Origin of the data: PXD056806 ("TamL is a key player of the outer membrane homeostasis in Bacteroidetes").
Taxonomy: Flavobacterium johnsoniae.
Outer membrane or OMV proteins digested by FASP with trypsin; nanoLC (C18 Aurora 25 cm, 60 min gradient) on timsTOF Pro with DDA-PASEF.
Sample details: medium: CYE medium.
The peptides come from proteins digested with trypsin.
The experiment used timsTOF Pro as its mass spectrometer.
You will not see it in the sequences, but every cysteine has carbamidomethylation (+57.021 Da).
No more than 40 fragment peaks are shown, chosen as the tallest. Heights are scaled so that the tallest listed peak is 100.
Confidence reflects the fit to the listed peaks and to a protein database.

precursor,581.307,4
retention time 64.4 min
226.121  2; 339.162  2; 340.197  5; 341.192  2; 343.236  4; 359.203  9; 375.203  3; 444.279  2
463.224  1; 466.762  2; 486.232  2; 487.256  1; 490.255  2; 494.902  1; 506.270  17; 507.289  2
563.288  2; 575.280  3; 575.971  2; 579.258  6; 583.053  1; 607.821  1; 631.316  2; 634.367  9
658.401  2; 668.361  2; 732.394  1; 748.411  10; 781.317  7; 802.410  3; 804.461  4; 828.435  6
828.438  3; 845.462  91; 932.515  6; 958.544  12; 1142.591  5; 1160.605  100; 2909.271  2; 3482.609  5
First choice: KIAFQQEM(ox)KGTAQIVTEDLR [tentative, 45%]
Labelled peaks: 845.462 b7; 828.435 b7-NH3; 828.438 y7-NH3; 631.316 b11-NH3++; 732.394 y6